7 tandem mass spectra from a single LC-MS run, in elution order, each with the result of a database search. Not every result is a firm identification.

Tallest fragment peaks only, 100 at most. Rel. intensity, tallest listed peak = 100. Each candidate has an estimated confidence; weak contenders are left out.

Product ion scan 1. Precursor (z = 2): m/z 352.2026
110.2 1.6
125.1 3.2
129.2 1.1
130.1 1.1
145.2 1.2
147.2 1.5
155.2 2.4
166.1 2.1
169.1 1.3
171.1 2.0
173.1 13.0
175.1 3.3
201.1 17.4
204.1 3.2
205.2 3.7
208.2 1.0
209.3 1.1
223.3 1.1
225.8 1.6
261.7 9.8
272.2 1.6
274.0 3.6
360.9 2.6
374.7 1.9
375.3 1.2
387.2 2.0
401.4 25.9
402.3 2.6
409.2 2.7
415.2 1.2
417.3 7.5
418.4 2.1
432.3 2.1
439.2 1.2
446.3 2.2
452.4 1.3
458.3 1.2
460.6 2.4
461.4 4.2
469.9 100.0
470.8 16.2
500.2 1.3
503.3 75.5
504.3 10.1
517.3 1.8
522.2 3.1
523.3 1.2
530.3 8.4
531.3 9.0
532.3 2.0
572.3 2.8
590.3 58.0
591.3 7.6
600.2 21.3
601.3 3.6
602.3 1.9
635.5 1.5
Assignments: a2 173.1 | b2 201.1 | y2 204.1 | b4 387.2 | y4 446.3 | y5 503.3 | y5+i 504.3 | y6-H2O 572.3 | y6 590.3 | y6+i 591.3
Proposed peptide: LSGEIGK
ID confidence: 0.85
Not ruled out: another sequence or form (prob. 0.15)
Mods: none
Elemental formula: C30H54N8O11
Intensity explained: 41%

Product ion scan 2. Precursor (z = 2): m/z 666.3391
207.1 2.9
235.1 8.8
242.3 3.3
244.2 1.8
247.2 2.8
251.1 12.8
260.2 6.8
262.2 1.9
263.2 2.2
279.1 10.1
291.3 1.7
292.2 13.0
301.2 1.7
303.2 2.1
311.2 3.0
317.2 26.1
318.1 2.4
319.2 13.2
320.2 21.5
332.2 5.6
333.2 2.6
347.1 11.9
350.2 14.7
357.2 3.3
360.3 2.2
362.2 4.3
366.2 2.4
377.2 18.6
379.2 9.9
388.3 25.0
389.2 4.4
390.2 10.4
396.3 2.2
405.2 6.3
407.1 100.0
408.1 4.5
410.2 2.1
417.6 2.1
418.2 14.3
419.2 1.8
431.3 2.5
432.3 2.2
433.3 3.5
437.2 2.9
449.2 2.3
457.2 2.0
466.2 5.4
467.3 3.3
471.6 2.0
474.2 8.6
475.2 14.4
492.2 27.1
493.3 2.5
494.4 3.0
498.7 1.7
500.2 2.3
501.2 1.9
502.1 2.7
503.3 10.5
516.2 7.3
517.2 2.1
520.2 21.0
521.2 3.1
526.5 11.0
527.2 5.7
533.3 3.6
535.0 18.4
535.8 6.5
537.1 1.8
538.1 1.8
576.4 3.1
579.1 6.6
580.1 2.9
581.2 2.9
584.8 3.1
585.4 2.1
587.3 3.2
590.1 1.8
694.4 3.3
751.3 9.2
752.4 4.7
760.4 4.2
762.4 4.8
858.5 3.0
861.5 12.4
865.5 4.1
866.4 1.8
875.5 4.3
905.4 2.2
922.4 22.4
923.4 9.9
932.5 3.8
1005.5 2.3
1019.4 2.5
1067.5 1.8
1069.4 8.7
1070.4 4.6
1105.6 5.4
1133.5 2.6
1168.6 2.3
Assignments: none made
Proposed peptide: unassigned

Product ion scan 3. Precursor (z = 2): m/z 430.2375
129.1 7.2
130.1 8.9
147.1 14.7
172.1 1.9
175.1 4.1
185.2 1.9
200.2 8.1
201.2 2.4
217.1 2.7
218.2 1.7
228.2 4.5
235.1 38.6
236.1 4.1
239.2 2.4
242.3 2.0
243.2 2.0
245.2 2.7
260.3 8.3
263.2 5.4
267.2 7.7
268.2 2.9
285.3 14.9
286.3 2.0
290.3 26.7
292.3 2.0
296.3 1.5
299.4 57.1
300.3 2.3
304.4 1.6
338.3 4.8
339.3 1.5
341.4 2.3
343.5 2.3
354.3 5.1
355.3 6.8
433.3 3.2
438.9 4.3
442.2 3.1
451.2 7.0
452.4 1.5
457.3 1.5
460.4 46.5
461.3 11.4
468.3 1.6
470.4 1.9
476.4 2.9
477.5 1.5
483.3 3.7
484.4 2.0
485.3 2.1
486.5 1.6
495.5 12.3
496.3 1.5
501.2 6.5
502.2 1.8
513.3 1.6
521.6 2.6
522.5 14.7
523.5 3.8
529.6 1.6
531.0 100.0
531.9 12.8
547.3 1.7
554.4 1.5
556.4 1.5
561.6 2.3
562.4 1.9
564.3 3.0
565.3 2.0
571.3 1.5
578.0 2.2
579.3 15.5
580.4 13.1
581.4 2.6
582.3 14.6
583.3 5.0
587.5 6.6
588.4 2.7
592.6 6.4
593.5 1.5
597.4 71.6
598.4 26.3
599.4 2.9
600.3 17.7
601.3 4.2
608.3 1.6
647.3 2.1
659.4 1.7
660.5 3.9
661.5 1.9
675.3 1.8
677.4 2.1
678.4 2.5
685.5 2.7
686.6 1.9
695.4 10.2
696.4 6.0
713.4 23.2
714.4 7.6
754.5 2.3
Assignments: y1-H2O 129.1 | y1-NH3 130.1 | y1 147.1 | a2 235.1 | y2-H2O 242.3 | b2-H2O 245.2 | y2 260.3 | b2 263.2 | y5-H2O(2+) 290.3 | y5(2+) 299.4 | y4 460.4 | y4+i 461.3 | b4-H2O 483.3 | b4 501.2 | b4+i 502.2 | y5-H2O 579.3 | b5-H2O 582.3 | b5-H2O+i 583.3 | y5 597.4 | y5+i 598.4 | b5 600.3 | b5+i 601.3 | b6-H2O 695.4 | b6-H2O+i 696.4 | b6 713.4 | b6+i 714.4
Proposed peptide: DFHTVIK
ID confidence: 0.70
Not ruled out: another sequence or form (prob. 0.30)

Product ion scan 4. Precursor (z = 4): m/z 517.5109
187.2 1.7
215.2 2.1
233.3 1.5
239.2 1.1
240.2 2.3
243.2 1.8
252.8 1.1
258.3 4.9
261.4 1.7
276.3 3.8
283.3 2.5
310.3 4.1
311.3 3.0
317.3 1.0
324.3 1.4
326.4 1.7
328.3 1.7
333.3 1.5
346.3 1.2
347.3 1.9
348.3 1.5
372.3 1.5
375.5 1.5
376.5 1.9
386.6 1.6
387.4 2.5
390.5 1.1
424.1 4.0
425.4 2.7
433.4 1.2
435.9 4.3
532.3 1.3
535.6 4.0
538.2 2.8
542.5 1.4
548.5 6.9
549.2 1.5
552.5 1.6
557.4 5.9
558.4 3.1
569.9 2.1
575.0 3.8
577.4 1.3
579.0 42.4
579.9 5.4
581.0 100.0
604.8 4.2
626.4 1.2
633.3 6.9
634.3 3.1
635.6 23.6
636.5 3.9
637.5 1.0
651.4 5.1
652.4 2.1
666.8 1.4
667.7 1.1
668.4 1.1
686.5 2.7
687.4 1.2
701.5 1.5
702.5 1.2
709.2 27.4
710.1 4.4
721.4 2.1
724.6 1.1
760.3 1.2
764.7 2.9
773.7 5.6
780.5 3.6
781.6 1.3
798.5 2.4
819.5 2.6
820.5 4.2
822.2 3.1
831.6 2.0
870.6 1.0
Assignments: b5 425.4 | y10(2+) 579.0 | y15(3+) 581.0 | b7-H2O 633.3 | y11(2+) 635.6 | b7 651.4 | b7+i 652.4 | y12(2+) 709.2 | b8-H2O 780.5 | b8-H2O+i 781.6 | b8 798.5 | y7 831.6
Proposed peptide: QGAAPPEFISTHPSDQTRK
ID confidence: 0.98
Mods: none
Elemental formula: C89H139N27O30
Intensity explained: 58%

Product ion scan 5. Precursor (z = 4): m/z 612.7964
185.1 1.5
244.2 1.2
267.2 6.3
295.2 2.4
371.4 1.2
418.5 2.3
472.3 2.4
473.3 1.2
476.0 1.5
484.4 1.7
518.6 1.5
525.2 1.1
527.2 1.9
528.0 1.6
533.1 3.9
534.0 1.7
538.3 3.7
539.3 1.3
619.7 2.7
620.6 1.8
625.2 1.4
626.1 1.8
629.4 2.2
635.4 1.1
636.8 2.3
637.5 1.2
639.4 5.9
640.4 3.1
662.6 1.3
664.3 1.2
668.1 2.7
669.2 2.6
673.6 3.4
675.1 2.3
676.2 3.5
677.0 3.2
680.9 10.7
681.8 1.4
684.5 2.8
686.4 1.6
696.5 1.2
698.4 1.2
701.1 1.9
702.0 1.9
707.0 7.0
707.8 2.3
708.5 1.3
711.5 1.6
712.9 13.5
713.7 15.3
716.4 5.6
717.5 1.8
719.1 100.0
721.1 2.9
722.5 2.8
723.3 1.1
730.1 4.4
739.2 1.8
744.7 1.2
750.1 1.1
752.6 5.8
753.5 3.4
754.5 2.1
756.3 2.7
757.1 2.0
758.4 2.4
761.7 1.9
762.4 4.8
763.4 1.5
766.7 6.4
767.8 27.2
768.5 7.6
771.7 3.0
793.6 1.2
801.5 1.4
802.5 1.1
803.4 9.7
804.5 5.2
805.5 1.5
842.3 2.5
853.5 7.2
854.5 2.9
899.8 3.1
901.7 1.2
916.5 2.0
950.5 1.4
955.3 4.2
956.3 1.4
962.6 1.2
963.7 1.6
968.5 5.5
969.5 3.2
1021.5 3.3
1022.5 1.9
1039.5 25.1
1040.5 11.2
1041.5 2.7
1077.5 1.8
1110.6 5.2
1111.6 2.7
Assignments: a2 267.2 | b2 295.2 | y6 629.4 | y12(2+) 673.6 | y18(3+) 680.9 | y19-H2O(3+) 712.9 | y7 716.4 | y7+i 717.5 | y19(3+) 719.1 | y20(3+) 767.8 | y8 803.4 | y8+i 804.5 | b7 853.5 | b7+i 854.5
Proposed peptide: FFNNQDSHLYEHLSSIGQSPK
ID confidence: 0.98
Mods: none
Elemental formula: C109H158N30O35
Intensity explained: 44%

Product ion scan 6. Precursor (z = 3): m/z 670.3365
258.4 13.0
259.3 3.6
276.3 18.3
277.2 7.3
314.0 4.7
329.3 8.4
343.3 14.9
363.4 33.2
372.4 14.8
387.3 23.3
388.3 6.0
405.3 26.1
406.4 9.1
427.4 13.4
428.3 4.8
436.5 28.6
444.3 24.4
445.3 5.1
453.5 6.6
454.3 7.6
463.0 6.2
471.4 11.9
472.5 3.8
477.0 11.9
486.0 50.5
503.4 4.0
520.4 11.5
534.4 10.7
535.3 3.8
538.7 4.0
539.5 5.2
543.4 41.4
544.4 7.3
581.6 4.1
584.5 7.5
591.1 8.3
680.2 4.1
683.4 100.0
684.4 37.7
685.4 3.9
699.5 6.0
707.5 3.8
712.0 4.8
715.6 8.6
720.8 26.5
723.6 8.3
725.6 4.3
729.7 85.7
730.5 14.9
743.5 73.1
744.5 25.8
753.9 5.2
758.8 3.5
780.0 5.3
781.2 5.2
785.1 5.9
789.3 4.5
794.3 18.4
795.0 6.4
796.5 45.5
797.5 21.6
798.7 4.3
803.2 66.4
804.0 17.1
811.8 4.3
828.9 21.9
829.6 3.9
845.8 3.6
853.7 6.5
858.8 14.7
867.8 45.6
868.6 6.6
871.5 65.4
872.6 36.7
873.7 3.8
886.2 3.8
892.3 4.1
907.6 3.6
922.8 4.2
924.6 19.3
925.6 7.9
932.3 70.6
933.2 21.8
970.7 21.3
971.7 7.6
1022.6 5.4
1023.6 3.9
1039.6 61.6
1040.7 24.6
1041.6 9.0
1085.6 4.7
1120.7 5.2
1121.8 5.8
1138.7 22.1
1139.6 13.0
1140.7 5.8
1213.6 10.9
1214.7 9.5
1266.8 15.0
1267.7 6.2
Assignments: none made
Proposed peptide: unassigned

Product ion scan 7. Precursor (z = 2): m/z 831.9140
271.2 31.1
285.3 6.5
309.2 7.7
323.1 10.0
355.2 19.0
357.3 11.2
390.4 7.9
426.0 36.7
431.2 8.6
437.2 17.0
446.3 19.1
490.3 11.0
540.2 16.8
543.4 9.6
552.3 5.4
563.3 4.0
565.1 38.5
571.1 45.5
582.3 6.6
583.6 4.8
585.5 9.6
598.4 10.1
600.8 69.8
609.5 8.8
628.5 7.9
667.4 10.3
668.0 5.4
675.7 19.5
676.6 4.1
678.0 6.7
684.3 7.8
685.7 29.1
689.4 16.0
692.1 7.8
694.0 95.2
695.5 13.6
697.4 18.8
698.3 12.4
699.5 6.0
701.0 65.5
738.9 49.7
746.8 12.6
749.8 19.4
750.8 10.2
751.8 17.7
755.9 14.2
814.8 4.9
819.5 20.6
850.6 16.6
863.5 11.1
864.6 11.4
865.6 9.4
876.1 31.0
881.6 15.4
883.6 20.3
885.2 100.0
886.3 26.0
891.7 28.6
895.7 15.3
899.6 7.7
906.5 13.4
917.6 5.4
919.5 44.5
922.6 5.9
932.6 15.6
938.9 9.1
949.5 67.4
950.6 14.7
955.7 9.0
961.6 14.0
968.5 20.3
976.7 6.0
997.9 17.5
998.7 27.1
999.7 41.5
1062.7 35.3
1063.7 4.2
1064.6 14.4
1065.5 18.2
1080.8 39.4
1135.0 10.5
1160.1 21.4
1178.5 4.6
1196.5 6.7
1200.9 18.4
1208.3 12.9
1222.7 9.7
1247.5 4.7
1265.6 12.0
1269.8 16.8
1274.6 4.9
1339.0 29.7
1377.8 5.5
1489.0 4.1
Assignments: none made
Proposed peptide: no confident match

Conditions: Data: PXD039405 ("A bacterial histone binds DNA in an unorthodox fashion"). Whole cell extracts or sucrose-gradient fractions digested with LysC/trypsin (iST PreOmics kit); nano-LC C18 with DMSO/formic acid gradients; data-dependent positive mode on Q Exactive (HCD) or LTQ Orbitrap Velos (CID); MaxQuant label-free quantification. The sample: organism: Bdellovibrio bacteriovorus; material: cells; extract: sucrose gradient top fraction (soluble cytosolic proteins); method: LTQ Orbitrap Velos, CID, 120 min stepped gradient. For digestion, trypsin was used. MS2 fragmentation method: CID. MS2 resolution: low (0.5 m/z tolerance).